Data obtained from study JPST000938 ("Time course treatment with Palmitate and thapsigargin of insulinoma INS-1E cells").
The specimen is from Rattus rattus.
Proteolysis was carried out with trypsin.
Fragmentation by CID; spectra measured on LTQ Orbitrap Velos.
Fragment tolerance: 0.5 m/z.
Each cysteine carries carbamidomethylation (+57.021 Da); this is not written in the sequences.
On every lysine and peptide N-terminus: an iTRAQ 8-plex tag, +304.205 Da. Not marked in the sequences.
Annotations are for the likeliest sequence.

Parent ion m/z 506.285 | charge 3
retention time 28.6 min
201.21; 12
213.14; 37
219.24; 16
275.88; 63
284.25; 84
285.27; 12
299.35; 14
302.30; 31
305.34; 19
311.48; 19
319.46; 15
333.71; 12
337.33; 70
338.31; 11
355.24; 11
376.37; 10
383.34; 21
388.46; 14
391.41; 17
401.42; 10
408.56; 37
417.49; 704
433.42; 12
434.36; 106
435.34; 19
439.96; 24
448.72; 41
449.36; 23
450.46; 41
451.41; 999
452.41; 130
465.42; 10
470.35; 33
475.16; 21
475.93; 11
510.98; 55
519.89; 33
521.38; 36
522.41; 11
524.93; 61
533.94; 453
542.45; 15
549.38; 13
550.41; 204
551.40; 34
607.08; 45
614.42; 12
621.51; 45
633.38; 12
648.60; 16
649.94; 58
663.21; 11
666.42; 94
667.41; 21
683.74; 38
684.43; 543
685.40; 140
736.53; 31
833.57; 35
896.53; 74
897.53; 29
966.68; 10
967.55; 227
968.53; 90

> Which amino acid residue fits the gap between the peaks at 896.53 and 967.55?
gap=71.02; residue=alanine (A); residue mass=71.04

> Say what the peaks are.
451.41 → y(1) +K
550.41 → y(2) +V
275.88 → y(2)++
621.51 → y(3) +A
736.53 → y(4) +D
833.57 → y(5) +P
417.49 → y(5)++
434.36 → b(1) +E
521.38 → b(2) +S
684.43 → b(3) +Y
896.53 → b(5) +PD
448.72 → b(5)++
967.55 → b(6) +A
533.94 → b(7)++ +V
666.42 → b(3)-H2O
439.96 → b(5)-H2O++
524.93 → b(7)-H2O++
435.34 → b(1) 13C
452.41 → y(1) 13C
522.41 → b(2) 13C
551.40 → y(2) 13C
667.41 → b(3)-H2O 13C
685.40 → b(3) 13C
897.53 → b(5) 13C
968.53 → b(6) 13C

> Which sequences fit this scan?
ESYPDAVK
Chance of being right: 99%

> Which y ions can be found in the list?
y1, y2, y3, y4 and y5.

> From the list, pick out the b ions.
b1, b2, b3, b5, b6 and b7.

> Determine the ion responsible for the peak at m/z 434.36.
m/z 434.36: b(1), the first residue (E), charge 1+.

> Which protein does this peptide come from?
Non-structural maintenance of chromosomes element 1 homolog (Nsmce1, Q499U6, Rattus norvegicus), residues 182 to 189.